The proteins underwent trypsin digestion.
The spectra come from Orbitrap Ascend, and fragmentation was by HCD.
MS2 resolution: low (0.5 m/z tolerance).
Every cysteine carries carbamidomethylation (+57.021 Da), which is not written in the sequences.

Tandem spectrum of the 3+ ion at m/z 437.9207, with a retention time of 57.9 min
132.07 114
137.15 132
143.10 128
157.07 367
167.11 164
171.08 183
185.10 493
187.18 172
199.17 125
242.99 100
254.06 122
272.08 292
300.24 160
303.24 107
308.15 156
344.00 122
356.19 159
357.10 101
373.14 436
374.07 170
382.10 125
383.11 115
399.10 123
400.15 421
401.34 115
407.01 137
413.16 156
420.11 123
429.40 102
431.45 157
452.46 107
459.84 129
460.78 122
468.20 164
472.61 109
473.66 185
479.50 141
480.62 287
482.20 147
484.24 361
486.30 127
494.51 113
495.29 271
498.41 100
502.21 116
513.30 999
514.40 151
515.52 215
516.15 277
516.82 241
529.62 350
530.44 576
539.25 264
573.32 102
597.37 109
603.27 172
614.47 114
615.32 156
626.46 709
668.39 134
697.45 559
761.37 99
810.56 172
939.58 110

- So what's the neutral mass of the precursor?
  Neutral mass: 1310.740 Da; formula: (m/z − 1.00728) × 3.

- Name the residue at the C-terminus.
  R (arginine).

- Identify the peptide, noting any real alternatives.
  ALTSEIALLQSR[+10.0083]
Match confidence: 99%

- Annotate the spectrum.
  157.07 a2
167.11 b2-H2O or y1-H2O
185.10 y1 or b2
272.08 y2
308.15 b6(2+)
344.00 b7(2+)
373.14 b4
400.15 y3
401.34 y3 M+1
484.24 b5-H2O
495.29 y4-H2O
502.21 b5
513.30 y4
514.40 y4 M+1
615.32 b6
626.46 y5
697.45 y6
810.56 y7
939.58 y8

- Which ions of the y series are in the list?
  y2, y3, y4, y5, y6, y7 and y8.

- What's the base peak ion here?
  You are looking at y4 at m/z 513.30, which corresponds to the last 4 residues (LQSR), charge 1+.